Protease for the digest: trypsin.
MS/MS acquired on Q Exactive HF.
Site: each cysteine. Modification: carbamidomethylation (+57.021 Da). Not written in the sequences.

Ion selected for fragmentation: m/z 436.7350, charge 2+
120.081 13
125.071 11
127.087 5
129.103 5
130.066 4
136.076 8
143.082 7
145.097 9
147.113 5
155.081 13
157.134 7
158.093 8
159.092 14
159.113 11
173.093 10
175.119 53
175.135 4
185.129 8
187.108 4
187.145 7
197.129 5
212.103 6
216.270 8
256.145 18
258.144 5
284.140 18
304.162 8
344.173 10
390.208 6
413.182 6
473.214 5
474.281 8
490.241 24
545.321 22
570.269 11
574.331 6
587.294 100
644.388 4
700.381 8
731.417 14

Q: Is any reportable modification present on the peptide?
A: The answer is no.

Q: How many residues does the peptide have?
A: Peptide length = 7 residues.

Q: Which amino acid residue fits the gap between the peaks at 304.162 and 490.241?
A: The interval measures 186.079 and matches tryptophan (W), residue mass 186.079.

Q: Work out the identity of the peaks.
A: 175.119 (y1 +R), 304.162 (y2 +E), 490.241 (y3 +W), 587.294 (y4 +P), 700.381 (y5 +I), 173.093 (b2 +AT), 158.093 (y1-NH3), 473.214 (y3-NH3), 570.269 (y4-NH3), 155.081 (b2-H2O), 145.097 (a2), 256.145 (int PW-CO), 284.140 (int PW), 413.182 (int PWE), 159.092 (W immonium)

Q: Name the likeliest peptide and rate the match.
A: {"ATIPWER": 0.99}